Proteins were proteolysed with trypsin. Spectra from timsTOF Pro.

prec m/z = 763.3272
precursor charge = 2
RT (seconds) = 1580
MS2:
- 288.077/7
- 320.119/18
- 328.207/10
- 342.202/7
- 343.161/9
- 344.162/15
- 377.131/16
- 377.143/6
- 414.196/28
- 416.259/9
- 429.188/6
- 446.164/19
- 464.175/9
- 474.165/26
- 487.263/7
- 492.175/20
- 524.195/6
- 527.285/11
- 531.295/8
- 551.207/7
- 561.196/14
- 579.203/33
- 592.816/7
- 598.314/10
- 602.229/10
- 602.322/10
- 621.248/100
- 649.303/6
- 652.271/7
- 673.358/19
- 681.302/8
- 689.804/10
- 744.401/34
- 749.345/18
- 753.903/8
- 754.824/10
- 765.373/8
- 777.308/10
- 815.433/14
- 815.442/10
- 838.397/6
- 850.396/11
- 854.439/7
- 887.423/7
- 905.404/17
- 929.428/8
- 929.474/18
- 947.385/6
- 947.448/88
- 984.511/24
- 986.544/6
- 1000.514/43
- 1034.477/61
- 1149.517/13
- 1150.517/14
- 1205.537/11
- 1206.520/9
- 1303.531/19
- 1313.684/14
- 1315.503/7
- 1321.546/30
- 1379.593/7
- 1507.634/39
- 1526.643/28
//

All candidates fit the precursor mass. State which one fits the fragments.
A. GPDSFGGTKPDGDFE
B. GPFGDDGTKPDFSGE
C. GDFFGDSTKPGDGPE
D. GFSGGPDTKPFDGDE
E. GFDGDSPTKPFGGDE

E, that is, GFDGDSPTKPFGGDE. b and y ions with a match: 1 for A, 2 for B, 4 for C, 3 for D and 17 for E.

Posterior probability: 99%
Fragment ions: y6 at 621.248, y9 at 947.448, y10 at 1034.477, b6 at 579.203, y13 at 1321.546, b5-18 at 474.165, b5 at 492.175, y13-18 at 1303.531, b3 at 320.119, y7 at 749.345, b9 at 905.404, y4 at 377.131, b6-18 at 561.196, b11 13C at 1150.517, b11 at 1149.517, y8 at 850.396, prec-17^2 at 754.824, b14^2 at 689.804, b8 at 777.308, b12 at 1206.520, a5 at 464.175, y9-18 at 929.428, y13-18^2 at 652.271, a6 at 551.207, b4 at 377.143, y5 at 524.195